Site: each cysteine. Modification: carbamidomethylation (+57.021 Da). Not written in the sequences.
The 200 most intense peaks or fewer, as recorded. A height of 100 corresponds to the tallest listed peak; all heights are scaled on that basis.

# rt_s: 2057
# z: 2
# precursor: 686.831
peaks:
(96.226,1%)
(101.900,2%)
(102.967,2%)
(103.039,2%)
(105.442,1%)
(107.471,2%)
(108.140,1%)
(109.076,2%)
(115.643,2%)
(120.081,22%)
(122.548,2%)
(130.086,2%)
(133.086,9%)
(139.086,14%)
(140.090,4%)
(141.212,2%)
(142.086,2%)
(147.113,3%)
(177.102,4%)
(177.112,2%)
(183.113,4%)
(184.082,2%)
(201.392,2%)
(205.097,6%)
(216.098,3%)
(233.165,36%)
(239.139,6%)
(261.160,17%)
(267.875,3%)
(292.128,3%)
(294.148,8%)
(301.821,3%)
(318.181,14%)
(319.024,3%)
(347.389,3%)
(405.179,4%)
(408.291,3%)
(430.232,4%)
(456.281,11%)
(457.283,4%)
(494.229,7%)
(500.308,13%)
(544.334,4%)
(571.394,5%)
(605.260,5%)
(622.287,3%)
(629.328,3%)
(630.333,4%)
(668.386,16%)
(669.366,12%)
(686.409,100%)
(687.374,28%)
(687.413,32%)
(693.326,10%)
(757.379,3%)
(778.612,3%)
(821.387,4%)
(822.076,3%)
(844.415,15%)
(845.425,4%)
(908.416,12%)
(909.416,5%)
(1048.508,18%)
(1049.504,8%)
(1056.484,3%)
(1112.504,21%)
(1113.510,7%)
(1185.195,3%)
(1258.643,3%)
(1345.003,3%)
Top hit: LFGFSQAQAEM[+15.9949]K
Match confidence: firm, 99%
Alternative assignments: none in contention
Modifications: oxidation on M11; Bonds covered: 9 of 11; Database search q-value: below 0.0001; Residues the ladder does not order: L1-F2, A9-E10
Explained peaks: 120.08 -> immonium F | 130.09 -> y1-NH3 | 147.11 -> y1 | 177.10 -> FG-CO internal | 205.10 -> FG internal | 216.10 -> SQ internal | 233.17 -> a2 | 261.16 -> b2 | 292.13 -> GFS internal | 294.15 -> y2 | 318.18 -> b3 | 405.18 -> y3-H2O | 430.23 -> y4-CH4SO | 494.23 -> y4 | 605.26 -> y5-NH3 | 622.29 -> y5 | 629.33 -> y6-CH4SO | 693.33 -> y6 | 821.39 -> y7 | 844.42 -> y8-CH4SO | 845.43 -> y8-CH4SO isotope | 908.42 -> y8 | 909.42 -> y8 isotope | 1048.51 -> y10-CH4SO | 1049.50 -> y10-CH4SO isotope | 1112.50 -> y10 | 1113.51 -> y10 isotope

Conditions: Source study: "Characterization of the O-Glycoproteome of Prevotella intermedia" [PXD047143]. Species: Prevotella intermedia ATCC 25611 = DSM 20706. Peptides were produced with trypsin as the protease. The measurements were made on Orbitrap Fusion Lumos.